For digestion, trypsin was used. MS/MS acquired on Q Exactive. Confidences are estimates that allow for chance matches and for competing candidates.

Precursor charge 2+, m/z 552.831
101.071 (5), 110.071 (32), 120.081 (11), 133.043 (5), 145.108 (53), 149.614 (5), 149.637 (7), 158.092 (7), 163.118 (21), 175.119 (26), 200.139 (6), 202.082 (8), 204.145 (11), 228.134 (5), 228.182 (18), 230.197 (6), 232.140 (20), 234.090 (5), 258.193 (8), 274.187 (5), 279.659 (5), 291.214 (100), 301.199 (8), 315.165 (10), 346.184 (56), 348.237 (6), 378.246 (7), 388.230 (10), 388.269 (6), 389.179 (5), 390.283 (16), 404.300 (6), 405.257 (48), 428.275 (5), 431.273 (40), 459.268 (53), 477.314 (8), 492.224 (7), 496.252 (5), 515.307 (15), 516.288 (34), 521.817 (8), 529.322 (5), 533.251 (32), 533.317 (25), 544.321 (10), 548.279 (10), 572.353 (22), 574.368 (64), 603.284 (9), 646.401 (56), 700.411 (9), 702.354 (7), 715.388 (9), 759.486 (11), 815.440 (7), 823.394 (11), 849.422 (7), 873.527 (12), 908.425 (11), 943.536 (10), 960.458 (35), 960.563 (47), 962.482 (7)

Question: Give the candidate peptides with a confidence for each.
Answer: (+144.10)-SNILQNK(+144.10)
Posterior probability: 90%
Alternatives: n/a

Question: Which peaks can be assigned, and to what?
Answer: 291.214 is y1 | 405.257 is y2 | 533.317 is y3 | 646.401 is y4 | 759.486 is y5 | 873.527 is y6 | 232.140 is b1 | 346.184 is b2 | 459.268 is b3 | 572.353 is b4 | 700.411 is b5 | 274.187 is y1-NH3 | 388.230 is y2-NH3 | 515.307 is y3-H2O | 516.288 is y3-NH3 | 204.145 is a1 | 431.273 is a3 | 544.321 is precursor-NH3++ | 200.139 is internal NI-CO | 228.134 is internal NI | 101.071 is imm Q | 145.108 is whole tag